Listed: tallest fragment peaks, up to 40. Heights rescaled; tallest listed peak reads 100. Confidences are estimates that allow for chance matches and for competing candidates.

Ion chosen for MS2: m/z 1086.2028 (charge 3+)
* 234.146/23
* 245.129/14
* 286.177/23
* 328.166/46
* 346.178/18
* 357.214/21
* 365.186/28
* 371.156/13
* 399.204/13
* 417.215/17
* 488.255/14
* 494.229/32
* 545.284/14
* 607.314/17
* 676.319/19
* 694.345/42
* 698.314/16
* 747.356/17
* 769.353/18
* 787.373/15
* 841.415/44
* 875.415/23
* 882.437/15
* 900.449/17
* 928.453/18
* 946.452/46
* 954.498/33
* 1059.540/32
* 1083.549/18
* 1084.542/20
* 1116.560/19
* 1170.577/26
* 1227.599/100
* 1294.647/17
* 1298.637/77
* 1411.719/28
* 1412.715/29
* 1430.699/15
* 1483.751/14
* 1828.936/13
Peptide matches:
- TAIAMGMAQALGPDTPFTAIAGSEIFSLEMSK	confident, 99%
Modifications: none
Chemical formula: C143H230N34O46S3
Error: +0.0 ppm
Share of listed intensity explained: 80%
Organism: Mus musculus
Fragment ions:
y2: 234.15
int PF: 245.13
b3: 286.18
int TPF-H2O: 328.17
int TPF: 346.18
b4: 357.21
y3: 365.19
int GPDT: 371.16
int PFTA: 417.22
b5: 488.26
y4: 494.23
y5: 607.31
b7: 676.32
y6: 694.35
b8: 747.36
y7: 841.42
b9: 875.42
b10: 946.45
y8: 954.50
b11: 1059.54
y9: 1083.55
b12: 1116.56
y10: 1170.58
y11: 1227.60
y12: 1298.64
y13: 1411.72
y13+i: 1412.72

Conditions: The sample was sourced from Mus musculus. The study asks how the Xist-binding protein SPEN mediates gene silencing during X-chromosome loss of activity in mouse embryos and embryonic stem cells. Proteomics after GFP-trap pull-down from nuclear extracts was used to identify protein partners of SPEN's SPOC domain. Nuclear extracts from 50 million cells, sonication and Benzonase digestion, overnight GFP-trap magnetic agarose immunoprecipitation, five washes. Sample conditions: material: nuclear extract; extract: GFP-trap immunoprecipitate. Digestion enzyme: trypsin. The instrument in this experiment was Q Exactive HF-X; ions were fragmented by HCD.